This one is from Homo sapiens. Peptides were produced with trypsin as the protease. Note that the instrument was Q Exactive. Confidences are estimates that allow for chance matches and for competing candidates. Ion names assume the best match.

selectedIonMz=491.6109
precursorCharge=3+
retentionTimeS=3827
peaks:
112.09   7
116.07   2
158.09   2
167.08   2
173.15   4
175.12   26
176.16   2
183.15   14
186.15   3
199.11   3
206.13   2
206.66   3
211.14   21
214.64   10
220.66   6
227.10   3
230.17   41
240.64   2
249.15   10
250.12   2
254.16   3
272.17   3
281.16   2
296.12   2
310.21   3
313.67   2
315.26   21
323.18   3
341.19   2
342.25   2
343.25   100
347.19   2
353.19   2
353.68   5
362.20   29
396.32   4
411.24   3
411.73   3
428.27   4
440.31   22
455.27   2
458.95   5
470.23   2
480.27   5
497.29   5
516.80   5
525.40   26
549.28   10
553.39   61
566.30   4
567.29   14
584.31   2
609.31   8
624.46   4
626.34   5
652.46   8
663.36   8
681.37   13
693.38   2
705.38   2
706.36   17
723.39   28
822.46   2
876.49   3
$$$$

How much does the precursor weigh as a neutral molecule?
1471.811 Da = 3 × (m/z − 1.00728).

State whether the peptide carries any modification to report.
Yes, this peptide carries a TMT 6/10/11-plex tag on the N-terminus and phosphorylation on S7.

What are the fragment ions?
ion	m/z
y1+	175.12
y3+	428.27
y3++	214.64
b1+	343.25
b2+	440.31
b3+	553.39
b4+	652.46
y1-NH3+	158.09
y3-NH3+	411.24
y3-NH3++	206.13
y4-H3PO4+	497.29
y4-H3PO4++	249.15
y5-H3PO4+	626.34
y5-H3PO4++	313.67
y6-H3PO4+	723.39
y6-H3PO4++	362.20
y7-H3PO4+	822.46
y7-H3PO4++	411.73
y9-H3PO4++	516.80
a1+	315.26
a3+	525.40
a4+	624.46
p-H3PO4+++	458.95
int. PL-CO	183.15
int. PE-CO	199.11
int. PL	211.14
int. PE	227.10
int. PR	254.16
int. PLV	310.21
immonium R-NH3	112.09
whole tag	230.17

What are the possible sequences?
(+229.16)-LPLVPES(+79.97)PRR (confidence 99%)

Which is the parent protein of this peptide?
Zinc finger C3HC-type protein 1 (ZC3HC1, Q86WB0), residues 315 to 324.

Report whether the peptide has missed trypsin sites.
Number missed: 1, directly after R9.

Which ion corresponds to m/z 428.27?
What appears at m/z 428.27 is y3+, namely the last 3 residues (PRR), charge 1+.